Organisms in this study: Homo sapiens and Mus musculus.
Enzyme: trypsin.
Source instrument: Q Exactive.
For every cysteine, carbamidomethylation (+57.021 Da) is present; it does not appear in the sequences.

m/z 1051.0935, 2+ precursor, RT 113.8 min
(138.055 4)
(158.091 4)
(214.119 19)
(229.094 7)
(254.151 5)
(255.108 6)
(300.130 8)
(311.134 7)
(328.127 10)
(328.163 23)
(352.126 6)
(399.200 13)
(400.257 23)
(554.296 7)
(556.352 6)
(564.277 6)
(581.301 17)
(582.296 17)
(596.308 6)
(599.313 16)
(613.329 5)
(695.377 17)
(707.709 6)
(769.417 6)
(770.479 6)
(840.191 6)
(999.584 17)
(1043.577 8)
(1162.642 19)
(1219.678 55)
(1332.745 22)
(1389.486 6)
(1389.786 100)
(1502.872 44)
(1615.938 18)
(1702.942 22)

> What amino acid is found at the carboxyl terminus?
K = lysine.

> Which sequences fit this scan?
VNNASLIGLGYTQTLRPGVK (confidence 0.99)

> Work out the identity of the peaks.
b2 at 214.119 | internal NN at 229.094 | internal PGV at 254.151 | internal NNA at 300.130 | b3-NH3 at 311.134 | b3 at 328.163 | b4 at 399.200 | y4 at 400.257 | y5 at 556.352 | b6-H2O at 581.301 | b6-NH3 at 582.296 | b6 at 599.313 | b7-NH3 at 695.377 | b8 at 769.417 | y7 at 770.479 | y9 at 999.584 | y10 at 1162.642 | y11 at 1219.678 | y12 at 1332.745 | y13 at 1389.786 | y14 at 1502.872 | y15 at 1615.938

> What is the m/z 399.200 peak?
That's b4 at m/z 399.200, in other words the first 4 residues (VNNA), charge 1+.

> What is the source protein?
Non-selective voltage-gated ion channel VDAC3 (VDAC3, Q9Y277, Homo sapiens), residues 237 to 256 (not unique: other genes encoding it, 1).

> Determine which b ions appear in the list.
b2, b3, b4, b6 and b8.

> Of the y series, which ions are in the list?
y4, y5, y7, y9, y10, y11, y12, y13, y14 and y15.